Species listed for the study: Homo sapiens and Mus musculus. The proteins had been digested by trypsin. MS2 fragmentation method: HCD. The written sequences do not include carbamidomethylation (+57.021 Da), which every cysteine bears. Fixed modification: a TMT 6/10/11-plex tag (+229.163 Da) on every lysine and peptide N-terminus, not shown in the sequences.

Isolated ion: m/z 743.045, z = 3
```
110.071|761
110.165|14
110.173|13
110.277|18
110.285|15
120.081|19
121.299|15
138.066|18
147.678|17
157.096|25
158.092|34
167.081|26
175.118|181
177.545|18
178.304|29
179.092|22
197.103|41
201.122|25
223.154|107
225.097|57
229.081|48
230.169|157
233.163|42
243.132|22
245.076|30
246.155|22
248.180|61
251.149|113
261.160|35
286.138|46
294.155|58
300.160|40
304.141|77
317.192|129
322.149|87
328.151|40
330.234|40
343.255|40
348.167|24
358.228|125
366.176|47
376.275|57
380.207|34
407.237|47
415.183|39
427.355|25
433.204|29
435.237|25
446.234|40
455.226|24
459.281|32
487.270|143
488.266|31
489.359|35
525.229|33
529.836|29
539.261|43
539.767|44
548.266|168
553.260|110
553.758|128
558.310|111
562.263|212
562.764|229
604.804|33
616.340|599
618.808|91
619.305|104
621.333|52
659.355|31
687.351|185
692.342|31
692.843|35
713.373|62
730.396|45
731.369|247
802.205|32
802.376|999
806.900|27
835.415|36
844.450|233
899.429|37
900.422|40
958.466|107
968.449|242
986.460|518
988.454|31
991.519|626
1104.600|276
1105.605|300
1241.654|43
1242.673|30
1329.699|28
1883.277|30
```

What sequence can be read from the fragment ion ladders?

Since the precursor at m/z 743.045 has charge 3+, its neutral mass is 2226.113 Da.

The y ions, taken from the C-terminus, build up from water plus a proton (19.018):
y1 175.118: +156.100 = R
y2 246.155: +71.037 = A
y3 317.192: +71.037 = A
y4 446.234: +129.042 = E
y6 616.340: +170.106 = a gap that may be A + V, or G + L/I (this step gives no order)
y7 731.369: +115.029 = D
y8 844.450: +113.081 = L/I
y9 991.519: +147.069 = F
y10 1104.600: +113.081 = L/I
y11 1241.654: +137.054 = H
Last y ion to whole peptide (MH+): 985.47 = residues left unassigned

Stepping through the b ions from the N-terminus, beginning from a proton (1.007):
b1 358.228: +357.221 = Q with the terminal +229.16
b2 487.270: +129.042 = E
b3 558.310: +71.040 = A
b4 687.351: +129.041 = E
b5 802.376: +115.025 = D
b6 899.429: +97.053 = P
b7 986.460: +87.031 = S

Reading, N- to C-terminus: QEAEDPSHLFLD[170.106]EAAR (unresolved stretches are given as masses). L stands for leucine or isoleucine, which have the same mass.

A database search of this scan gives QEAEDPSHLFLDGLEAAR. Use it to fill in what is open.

GL accounts for the 170.106 gap (calc. 170.106).
Its calculated mass is 2226.112 Da, and the precursor gives 2226.113.

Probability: 0.99
Marked peaks: 802.376 b5, 110.071 immonium H, 991.519 y9, 616.340 y6, 986.460 b7, 1105.605 y10 iso1, 1104.600 y10, 731.369 y7, 968.449 b7-H2O, 844.450 y8, 562.764 b8^2 iso1, 562.263 b8^2, 687.351 b4, 175.118 y1, 230.169 cleaved tag, 487.270 b2, 317.192 y3, 553.758 b8-H2O^2 iso1, 358.228 b1, 251.149 int. HL, 558.310 b3, 553.260 b8-H2O^2, 223.154 int. HL-CO, 958.466 a7, 619.305 b9^2 iso1, 618.808 b9^2, 322.149 int. PSH, 304.141 int. PSH-H2O, 713.373 y13^2, 225.097 int. SH, 621.333 y11^2, 286.138 int. LDG, 1241.654 y11, 233.163 int. LF-CO, 197.103 int. SH-CO, 300.160 y6-NH3^2, 446.234 y4, 330.234 a1, 415.183 int. DGLE, 899.429 b6, 835.415 y15^2, 692.843 b10^2 iso1, 261.160 int. LF, 158.092 y1-NH3, 692.342 b10^2, 659.355 a4, 245.076 int. ED, 433.204 int. FLDG, 435.237 int. PSHL, 246.155 y2, 243.132 int. LE, 120.081 immonium F